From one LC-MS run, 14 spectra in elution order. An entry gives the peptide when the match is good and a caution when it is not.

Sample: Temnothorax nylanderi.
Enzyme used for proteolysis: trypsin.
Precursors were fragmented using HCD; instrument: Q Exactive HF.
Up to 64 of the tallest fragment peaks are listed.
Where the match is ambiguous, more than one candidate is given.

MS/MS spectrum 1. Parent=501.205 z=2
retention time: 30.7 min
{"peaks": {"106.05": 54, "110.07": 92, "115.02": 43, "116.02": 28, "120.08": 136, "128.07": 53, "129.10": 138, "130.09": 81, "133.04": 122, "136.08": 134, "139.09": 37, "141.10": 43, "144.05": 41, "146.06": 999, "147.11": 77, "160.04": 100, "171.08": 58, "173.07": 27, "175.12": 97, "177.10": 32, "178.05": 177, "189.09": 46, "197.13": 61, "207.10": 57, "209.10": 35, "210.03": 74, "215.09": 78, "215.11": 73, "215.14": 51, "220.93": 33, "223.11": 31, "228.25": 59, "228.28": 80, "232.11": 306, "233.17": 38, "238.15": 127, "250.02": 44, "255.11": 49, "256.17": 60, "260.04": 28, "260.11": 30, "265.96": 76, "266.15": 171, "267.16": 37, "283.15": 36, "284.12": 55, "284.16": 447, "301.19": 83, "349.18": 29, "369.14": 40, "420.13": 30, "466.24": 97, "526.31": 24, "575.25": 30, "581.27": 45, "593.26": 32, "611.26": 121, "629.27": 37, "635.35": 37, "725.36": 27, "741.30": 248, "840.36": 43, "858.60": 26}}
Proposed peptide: C[+57.0215]VC[+57.0215]DSGFR with an M+1 precursor
Certainty: very likely, 85%
Backbone bonds with an ion: 5 of 7; Precursor neutral mass: 1000.395 Da (M+1 peak)
Fragment matches: 232.11 -> a2, 741.30 -> y6, 120.08 -> Imm-F, 133.04 -> a1, 175.12 -> y1, 466.24 -> y4, 581.27 -> y5, 840.36 -> y7, 260.11 -> b2

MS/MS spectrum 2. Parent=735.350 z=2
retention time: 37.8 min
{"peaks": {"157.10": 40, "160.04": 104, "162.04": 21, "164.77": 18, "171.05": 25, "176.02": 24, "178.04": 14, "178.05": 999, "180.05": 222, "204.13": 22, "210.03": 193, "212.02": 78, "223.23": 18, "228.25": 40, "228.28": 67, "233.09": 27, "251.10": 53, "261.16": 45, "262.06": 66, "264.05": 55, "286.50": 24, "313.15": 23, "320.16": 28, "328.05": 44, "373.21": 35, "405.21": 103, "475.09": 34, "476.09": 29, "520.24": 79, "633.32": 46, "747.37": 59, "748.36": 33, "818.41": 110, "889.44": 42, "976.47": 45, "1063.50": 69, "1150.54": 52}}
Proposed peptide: unidentified
Precursor neutral mass: 1468.685 Da

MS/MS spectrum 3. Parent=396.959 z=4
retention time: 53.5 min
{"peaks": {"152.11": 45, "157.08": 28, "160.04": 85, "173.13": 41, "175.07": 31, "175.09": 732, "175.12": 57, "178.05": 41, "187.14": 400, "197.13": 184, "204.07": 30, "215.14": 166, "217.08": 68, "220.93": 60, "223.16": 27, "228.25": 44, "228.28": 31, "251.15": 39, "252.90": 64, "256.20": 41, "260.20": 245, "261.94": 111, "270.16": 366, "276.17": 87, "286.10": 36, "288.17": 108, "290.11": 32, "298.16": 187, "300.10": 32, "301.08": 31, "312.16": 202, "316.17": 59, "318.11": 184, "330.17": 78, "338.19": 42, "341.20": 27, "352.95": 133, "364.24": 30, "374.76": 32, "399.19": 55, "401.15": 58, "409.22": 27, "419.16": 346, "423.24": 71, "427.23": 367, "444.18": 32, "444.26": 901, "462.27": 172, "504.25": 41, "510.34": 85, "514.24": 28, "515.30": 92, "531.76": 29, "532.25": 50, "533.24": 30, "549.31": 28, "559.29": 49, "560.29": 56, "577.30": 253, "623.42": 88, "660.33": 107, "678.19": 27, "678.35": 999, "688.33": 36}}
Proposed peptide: SIHALQMHSGVFTR with an M+1 precursor
Certainty: toss-up, 50%
Precursor neutral mass: 1583.807 Da (M+1 peak)
Fragment matches: 312.16 -> y8³⁺, 276.17 -> y2, 423.24 -> y3, 175.12 -> y1, 338.19 -> b3, 173.13 -> a2, 531.76 -> b10²⁺, 409.22 -> b4

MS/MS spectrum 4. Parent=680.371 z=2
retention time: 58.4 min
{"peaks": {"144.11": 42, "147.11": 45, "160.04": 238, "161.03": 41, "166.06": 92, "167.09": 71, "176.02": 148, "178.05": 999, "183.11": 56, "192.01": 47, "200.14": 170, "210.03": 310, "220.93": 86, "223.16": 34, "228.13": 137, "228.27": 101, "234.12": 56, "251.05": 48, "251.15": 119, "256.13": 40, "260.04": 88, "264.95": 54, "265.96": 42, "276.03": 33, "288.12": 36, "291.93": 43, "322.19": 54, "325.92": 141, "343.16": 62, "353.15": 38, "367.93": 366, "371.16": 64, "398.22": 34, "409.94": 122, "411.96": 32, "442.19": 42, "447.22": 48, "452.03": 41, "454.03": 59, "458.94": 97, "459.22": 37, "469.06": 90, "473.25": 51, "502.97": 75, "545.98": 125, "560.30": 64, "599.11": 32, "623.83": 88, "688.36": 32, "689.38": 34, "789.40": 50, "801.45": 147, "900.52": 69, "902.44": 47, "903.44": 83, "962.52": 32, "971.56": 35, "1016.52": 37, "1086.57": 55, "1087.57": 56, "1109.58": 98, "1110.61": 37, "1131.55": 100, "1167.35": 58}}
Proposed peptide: IHFQTSVLGTEK
Certainty: long shot, 30%
Precursor neutral mass: 1358.727 Da
Fragment matches: 251.15 -> b2, 1109.58 -> y10, 623.83 -> y11²⁺, 473.25 -> y9-NH3²⁺, 147.11 -> y1, 223.16 -> a2, 398.22 -> b3, 962.52 -> y9

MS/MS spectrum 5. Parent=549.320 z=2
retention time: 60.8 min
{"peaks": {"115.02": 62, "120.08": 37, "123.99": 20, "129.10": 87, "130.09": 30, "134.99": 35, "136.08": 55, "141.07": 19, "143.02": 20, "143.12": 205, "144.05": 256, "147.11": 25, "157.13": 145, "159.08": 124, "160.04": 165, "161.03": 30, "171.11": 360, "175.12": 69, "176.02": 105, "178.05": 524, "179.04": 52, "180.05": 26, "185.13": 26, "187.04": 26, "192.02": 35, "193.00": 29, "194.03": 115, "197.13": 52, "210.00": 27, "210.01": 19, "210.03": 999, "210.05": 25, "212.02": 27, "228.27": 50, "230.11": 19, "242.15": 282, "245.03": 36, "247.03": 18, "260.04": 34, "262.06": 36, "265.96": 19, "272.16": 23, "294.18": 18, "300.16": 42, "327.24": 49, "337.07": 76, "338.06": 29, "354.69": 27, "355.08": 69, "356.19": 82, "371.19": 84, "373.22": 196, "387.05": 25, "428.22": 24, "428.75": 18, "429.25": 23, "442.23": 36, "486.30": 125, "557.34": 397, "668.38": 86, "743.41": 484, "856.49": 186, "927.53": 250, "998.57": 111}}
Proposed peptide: VAAIE[+57.0215]ALPTR
Certainty: very likely, 90%
Backbone bonds with an ion: 8 of 9; Precursor neutral mass: 1096.625 Da
Fragment matches: 743.41 -> y6, 557.34 -> y5, 171.11 -> b2, 242.15 -> b3, 927.53 -> y8, 143.12 -> a2, 373.22 -> y3, 856.49 -> y7, 157.13 -> int. AI-CO, 486.30 -> y4, 998.57 -> y9, 371.19 -> int. AIE[+57.0215], 356.19 -> y3-NH3, 175.12 -> y1, 300.16 -> int. IE[+57.0215], 442.23 -> int. AAIE[+57.0215], 185.13 -> int. AI, 272.16 -> int. IE[+57.0215]-CO, 428.75 -> y7²⁺

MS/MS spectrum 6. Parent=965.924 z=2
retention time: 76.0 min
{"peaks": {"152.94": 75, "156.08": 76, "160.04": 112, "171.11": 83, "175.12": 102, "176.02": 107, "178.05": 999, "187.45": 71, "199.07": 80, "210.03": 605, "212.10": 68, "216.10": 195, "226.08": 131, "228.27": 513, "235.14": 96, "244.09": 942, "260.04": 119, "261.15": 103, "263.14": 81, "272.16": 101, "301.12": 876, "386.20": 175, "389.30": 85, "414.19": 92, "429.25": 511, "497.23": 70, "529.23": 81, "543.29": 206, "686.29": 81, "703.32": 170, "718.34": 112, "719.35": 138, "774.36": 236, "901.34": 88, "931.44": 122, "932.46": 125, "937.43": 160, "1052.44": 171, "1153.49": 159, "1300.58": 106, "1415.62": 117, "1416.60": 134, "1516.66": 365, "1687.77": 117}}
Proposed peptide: NEGITDFTDYAC[+57.0215]NPANK with an M+1 precursor
Certainty: near certain, 99%
Backbone bonds with an ion: 13 of 16; Precursor neutral mass: 1929.833 Da (M+1 peak)
Fragment matches: 244.09 -> b2, 301.12 -> b3, 429.25 -> y4, 1516.66 -> y13, 774.36 -> y7, 543.29 -> y5, 216.10 -> a2, 386.20 -> a4, 1052.44 -> y9, 703.32 -> y6, 937.43 -> y8, 1153.49 -> y10, 226.08 -> b2-H2O, 1415.62 -> y12, 1300.58 -> y11, 261.15 -> y2, 272.16 -> int. GIT, 414.19 -> b4, 171.11 -> int. GI, 686.29 -> y6-NH3, 497.23 -> b5-H2O, 212.10 -> int. NP

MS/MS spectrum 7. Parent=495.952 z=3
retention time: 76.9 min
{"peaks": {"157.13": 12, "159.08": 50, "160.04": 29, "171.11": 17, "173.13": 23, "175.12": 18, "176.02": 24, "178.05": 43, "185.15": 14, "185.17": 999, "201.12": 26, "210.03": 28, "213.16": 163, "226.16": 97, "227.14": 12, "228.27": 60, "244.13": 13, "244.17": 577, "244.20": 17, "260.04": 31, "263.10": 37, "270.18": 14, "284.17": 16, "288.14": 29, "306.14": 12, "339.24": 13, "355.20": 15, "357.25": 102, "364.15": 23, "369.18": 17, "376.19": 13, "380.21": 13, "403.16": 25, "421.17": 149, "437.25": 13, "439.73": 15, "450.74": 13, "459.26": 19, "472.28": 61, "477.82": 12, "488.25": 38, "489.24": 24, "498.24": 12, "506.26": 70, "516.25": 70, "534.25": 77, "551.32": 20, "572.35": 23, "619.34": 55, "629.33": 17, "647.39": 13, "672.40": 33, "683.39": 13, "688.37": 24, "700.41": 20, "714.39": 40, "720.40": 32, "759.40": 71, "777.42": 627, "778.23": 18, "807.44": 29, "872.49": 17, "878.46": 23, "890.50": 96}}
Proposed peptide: KPLPDYVSIVEPK with an M+1 precursor
Certainty: near certain, 98%
Backbone bonds with an ion: 8 of 12; Precursor neutral mass: 1484.834 Da (M+1 peak)
Fragment matches: 244.17 -> y2, 226.16 -> b2, 472.28 -> y4, 714.39 -> b6, 672.40 -> y6, 551.32 -> b5, 355.20 -> y3-H2O, 450.74 -> b8²⁺, 339.24 -> b3, 227.14 -> y2-NH3

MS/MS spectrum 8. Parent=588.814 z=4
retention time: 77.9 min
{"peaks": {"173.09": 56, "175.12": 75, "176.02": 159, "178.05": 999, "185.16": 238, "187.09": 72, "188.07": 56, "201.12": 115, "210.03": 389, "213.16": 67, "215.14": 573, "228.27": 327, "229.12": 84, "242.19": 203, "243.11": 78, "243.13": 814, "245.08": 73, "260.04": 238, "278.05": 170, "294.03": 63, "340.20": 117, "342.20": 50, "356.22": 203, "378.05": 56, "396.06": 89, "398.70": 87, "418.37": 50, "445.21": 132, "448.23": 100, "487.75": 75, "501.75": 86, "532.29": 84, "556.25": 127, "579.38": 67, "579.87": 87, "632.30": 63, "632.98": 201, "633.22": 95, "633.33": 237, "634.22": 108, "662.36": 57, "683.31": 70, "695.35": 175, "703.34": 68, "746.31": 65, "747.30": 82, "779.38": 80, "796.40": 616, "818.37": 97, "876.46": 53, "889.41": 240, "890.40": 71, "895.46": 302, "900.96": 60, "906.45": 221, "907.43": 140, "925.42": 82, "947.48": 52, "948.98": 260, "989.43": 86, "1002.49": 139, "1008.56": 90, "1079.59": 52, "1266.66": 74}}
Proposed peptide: LELVPGGKYEADALVTYNRDK with an M+1 precursor
Certainty: near certain, 99%
Backbone bonds with an ion: 10 of 20; Precursor neutral mass: 2351.227 Da (M+1 peak)
Fragment matches: 243.13 -> b2, 796.40 -> y6, 215.14 -> a2, 895.46 -> y7, 948.98 -> y17²⁺, 633.33 -> y11²⁺, 356.22 -> b3, 695.35 -> y5, 340.20 -> int. PGGK, 448.23 -> y7²⁺, 398.70 -> y6²⁺, 532.29 -> y4, 779.38 -> y13²⁺, 632.30 -> int. PGGKYE, 1079.59 -> y9, 342.20 -> int. ELV

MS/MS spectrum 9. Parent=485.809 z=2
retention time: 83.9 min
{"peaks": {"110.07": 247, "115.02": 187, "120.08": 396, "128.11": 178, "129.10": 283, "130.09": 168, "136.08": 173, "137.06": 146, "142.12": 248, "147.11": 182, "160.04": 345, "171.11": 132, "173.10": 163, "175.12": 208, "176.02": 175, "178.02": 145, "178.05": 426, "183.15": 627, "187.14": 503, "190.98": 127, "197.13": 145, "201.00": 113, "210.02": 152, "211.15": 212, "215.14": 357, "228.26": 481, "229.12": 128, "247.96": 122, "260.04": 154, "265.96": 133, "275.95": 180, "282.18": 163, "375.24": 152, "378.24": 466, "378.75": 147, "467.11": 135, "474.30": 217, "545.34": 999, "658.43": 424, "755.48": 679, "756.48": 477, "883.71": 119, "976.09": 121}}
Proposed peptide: ITPLAVLSR with an M+1 precursor
Certainty: near certain, 99%
Backbone bonds with an ion: 6 of 8; Precursor neutral mass: 969.603 Da (M+1 peak)
Fragment matches: 545.34 -> y5, 755.48 -> y7, 187.14 -> a2, 378.24 -> y7²⁺, 658.43 -> y6, 215.14 -> b2, 474.30 -> y4, 175.12 -> y1, 282.18 -> int. PLA, 375.24 -> y3, 197.13 -> b2-H2O

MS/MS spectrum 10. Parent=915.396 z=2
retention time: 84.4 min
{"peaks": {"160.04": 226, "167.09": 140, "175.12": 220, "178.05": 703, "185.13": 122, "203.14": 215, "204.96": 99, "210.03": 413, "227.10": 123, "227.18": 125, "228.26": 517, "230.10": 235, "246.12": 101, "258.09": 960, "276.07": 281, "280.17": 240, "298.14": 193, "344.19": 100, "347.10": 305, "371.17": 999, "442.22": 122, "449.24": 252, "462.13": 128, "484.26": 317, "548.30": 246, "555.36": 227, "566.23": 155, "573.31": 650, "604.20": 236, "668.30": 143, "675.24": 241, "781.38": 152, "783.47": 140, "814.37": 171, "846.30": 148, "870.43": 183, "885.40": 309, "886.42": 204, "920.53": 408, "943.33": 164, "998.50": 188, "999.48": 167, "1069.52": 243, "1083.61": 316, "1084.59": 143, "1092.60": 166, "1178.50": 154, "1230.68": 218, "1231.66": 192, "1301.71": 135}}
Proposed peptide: DAC[+57.0215]DAAANGNPEAPC[+57.0215]LLA
Certainty: very likely, 90%
Backbone bonds with an ion: 8 of 17; Precursor neutral mass: 1828.777 Da; Termini: one end was not made by the enzyme
Fragment matches: 573.31 -> y5, 347.10 -> b3, 675.24 -> b7, 604.20 -> b6, 203.14 -> y2, 870.43 -> y8, 943.33 -> b10-NH3, 846.30 -> b9, 462.13 -> b4, 185.13 -> y2-H2O

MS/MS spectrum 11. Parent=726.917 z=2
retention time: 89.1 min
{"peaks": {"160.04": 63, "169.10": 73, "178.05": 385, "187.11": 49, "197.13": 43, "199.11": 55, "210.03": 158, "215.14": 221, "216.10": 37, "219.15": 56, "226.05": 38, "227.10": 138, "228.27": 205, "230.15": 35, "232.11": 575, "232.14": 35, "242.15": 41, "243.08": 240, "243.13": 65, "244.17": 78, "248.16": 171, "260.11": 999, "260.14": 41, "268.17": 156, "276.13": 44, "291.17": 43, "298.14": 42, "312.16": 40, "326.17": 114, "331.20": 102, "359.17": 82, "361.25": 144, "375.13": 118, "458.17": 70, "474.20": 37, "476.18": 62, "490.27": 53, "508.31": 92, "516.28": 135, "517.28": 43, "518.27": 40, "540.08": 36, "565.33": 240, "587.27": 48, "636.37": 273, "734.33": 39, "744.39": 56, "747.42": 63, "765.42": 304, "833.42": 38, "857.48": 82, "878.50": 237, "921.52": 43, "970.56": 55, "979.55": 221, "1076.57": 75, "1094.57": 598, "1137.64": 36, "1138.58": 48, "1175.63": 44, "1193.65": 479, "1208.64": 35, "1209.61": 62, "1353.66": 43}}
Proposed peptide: GVPEVIILDPQGSK with an M+1 precursor
Certainty: toss-up, 45%
Precursor neutral mass: 1451.819 Da (M+1 peak)
Fragment matches: 516.28 -> y5, 857.48 -> y8, 744.39 -> y7, 970.56 -> y9, 291.17 -> y3

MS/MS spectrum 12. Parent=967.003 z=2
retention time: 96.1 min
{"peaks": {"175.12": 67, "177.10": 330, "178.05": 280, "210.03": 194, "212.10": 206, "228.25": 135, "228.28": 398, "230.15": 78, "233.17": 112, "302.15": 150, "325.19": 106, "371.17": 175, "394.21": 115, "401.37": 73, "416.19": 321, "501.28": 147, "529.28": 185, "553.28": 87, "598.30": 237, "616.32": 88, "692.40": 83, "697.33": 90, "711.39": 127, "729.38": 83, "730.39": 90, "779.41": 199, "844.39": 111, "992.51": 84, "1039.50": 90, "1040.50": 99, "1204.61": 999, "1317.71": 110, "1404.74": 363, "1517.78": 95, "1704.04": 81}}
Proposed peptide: [+57.0215]-FPNISLPDNVSTTEITK
Certainty: long shot, 35%
Precursor neutral mass: 1931.991 Da
Fragment matches: 1204.61 -> y11, 1404.74 -> y13, 177.10 -> a1, 416.19 -> b3, 598.30 -> b5-H2O, 212.10 -> int. PN, 779.41 -> y7, 529.28 -> b4, 302.15 -> b2, 501.28 -> a4, 711.39 -> b6-H2O, 1317.71 -> y12, 325.19 -> int. PNI, 1517.78 -> y14, 616.32 -> b5, 992.51 -> y9, 729.38 -> b6, 230.15 -> y2-H2O

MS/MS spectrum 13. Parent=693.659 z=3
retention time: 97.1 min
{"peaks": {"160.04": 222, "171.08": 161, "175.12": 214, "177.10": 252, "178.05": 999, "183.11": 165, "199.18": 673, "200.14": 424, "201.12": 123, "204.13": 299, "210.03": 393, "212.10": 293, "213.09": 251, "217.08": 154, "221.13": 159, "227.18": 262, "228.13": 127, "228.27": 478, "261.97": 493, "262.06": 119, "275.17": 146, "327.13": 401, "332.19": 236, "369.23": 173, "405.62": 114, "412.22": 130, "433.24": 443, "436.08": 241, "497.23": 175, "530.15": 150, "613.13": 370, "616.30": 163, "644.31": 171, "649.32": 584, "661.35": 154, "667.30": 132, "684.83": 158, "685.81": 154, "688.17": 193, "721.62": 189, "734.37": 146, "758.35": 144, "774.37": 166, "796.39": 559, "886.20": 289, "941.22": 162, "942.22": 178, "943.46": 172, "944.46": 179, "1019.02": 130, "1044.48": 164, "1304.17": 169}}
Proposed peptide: ILGGNDDSFNTFFSETGAGK with an M+2 precursor
Certainty: very likely, 90%
Backbone bonds with an ion: 8 of 19; Precursor neutral mass: 2077.955 Da (M+2 peak)
Fragment matches: 199.18 -> a2, 649.32 -> y7, 796.39 -> y8, 433.24 -> y5, 204.13 -> y2, 227.18 -> b2, 332.19 -> y4, 944.46 -> y9 M+1, 943.46 -> y9, 275.17 -> y3, 667.30 -> b7-H2O, 228.13 -> int. LGG

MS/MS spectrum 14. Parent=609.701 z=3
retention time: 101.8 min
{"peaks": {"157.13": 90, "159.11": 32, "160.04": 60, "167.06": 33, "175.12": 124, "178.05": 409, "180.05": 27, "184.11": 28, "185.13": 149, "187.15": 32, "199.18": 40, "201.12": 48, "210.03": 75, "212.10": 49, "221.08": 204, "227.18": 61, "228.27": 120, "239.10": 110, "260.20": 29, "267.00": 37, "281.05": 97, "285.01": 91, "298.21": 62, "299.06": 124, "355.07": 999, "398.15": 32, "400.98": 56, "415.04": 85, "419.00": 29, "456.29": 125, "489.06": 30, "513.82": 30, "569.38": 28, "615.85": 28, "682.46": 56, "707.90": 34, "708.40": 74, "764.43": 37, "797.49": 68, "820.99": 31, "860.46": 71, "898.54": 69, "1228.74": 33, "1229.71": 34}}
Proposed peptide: LALLSVSDKTDLLPLAR with an M+2 precursor
Certainty: near certain, 99%
Backbone bonds with an ion: 10 of 16; Precursor neutral mass: 1826.081 Da (M+2 peak)
Fragment matches: 185.13 -> b2, 456.29 -> y4, 175.12 -> y1, 157.13 -> a2, 708.40 -> y13²⁺ M+1, 898.54 -> y8, 797.49 -> y7, 298.21 -> b3, 682.46 -> y6, 764.43 -> y14²⁺, 707.90 -> y13²⁺, 820.99 -> y15²⁺, 513.82 -> y9²⁺, 569.38 -> y5